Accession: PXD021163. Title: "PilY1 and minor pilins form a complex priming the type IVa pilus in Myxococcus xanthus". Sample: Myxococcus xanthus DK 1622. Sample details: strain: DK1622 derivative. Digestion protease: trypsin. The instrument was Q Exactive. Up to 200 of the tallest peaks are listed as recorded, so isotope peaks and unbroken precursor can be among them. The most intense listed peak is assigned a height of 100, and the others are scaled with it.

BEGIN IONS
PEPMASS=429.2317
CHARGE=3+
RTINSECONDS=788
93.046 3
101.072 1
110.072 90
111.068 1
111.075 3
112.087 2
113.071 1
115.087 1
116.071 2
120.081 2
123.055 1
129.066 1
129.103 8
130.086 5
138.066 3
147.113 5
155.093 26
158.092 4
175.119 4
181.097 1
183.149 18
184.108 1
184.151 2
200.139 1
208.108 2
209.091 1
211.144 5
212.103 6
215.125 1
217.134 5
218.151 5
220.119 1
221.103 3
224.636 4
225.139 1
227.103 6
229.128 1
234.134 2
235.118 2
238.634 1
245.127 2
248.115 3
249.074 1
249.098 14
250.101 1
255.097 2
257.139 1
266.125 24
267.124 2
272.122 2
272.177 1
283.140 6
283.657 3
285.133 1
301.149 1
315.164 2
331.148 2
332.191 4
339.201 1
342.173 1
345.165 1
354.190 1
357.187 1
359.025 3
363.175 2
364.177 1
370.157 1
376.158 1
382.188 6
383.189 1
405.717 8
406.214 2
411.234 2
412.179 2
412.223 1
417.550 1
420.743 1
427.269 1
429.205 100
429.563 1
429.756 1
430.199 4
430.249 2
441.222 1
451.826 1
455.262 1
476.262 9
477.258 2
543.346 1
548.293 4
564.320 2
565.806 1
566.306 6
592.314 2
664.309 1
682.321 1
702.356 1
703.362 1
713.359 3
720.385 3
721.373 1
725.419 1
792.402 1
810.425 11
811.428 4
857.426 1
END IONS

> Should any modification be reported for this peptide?
No modification to report.

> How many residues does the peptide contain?
Residue count: 11.

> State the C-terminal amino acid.
K, lysine.

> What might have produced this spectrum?
- HQPLPFHPNAK, probability 99%

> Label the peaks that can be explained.
y1	147.113
y2	218.151
y3	332.191
y4++	215.125
y5	566.306
y5++	283.657
y6++	357.187
y7	810.425
y7++	405.717
b2	266.125
b3	363.175
b4	476.262
b4++	238.634
b6	720.385
y1-H2O	129.103
y1-NH3	130.086
y2-H2O	200.139
y3-NH3	315.164
y4-H2O	411.234
y4-NH3	412.223
b2-H2O	248.115
b2-NH3	249.098
b3-H2O	345.165
b6-NH3	703.362
internal PL-CO	183.149
internal PN-CO	184.108
internal PL	211.144
internal PN	212.103
internal PF-CO	217.134
internal HP	235.118
internal PF	245.127
internal FH-CO	257.139
internal PNA	283.140
internal FH	285.133
internal QPL	339.201
internal PFH	382.188
internal PLPF	455.262
Q immonium	101.072
H immonium	110.072
F immonium	120.081
H immonium M+1	111.075
internal PL-CO M+1	184.151
b2-NH3 M+1	250.101
b3 M+1	364.177
internal PFH M+1	383.189
y7 M+1	811.428

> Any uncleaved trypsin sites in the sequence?
The peptide contains none.

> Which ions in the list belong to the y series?
y1, y2, y3, y4, y5, y6 and y7.

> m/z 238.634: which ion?
At m/z 238.634 the ion is b4++, which denotes the first 4 residues (HQPL), charge 2+.